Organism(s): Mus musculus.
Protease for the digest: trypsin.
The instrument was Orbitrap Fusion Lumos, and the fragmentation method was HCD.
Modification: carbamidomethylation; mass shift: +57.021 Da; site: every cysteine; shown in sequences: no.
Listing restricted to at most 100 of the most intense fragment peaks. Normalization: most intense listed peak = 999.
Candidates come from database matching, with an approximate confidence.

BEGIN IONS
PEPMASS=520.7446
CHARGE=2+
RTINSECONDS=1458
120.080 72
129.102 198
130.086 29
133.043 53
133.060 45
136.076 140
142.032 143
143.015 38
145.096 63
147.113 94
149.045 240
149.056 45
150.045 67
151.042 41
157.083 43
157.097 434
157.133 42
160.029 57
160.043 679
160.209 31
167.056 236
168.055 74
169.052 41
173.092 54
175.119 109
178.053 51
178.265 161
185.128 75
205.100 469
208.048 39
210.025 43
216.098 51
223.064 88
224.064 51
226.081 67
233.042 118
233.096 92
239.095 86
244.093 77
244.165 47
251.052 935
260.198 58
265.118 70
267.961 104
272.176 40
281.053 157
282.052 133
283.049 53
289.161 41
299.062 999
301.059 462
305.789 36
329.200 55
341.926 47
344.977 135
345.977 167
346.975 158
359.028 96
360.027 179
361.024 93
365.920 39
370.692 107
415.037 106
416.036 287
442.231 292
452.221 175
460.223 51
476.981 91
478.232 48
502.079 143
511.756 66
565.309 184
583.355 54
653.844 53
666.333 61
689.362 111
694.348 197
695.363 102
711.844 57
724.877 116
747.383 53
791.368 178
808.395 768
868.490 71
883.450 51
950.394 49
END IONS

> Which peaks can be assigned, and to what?
y1 +N 133.06 | y2 +R 289.16 | y3 +Y 452.22 | y4 +I 565.31 | y5 +E 694.35 | y6 +N 808.40 | b2 +TM 233.10 | y6-17 791.37 | a2 205.10 | imm. Y 136.08

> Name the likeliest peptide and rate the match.
TMNEIYRN (firm)